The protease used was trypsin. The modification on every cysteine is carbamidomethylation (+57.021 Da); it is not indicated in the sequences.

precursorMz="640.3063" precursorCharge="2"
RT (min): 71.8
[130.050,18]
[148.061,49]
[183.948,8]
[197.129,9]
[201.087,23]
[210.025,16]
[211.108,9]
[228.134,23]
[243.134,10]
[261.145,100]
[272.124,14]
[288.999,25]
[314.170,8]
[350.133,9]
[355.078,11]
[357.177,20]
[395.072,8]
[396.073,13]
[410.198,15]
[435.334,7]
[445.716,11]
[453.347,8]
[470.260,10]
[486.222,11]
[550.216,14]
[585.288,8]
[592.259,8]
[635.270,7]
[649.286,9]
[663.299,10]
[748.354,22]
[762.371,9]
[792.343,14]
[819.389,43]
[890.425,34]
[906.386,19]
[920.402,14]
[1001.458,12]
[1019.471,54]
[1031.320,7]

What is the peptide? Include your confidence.
VQEIDYAAEIE
Match confidence: almost certain

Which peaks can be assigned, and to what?
y2 at 261.145 | b9 at 1019.471 | y1 at 148.061 | b7 at 819.389 | b8 at 890.425 | b2 at 228.134 | int. AE at 201.087 | b6 at 748.354 | b3 at 357.177 | y1-H2O at 130.050 | int. AAE at 272.124 | y7-H2O at 792.343 | b9-H2O at 1001.458 | int. QEID at 486.222 | b4 at 470.260 | y2-H2O at 243.134 | b2-NH3 at 211.108 | int. DYA at 350.133 | b5 at 585.288 | int. AEI at 314.170

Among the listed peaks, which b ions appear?
b2, b3, b4, b5, b6, b7, b8 and b9.

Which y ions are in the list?
y1 and y2.

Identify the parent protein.
Large ribosomal subunit protein uL15 (rplO, Q3ZZQ5), residues 143 to 153.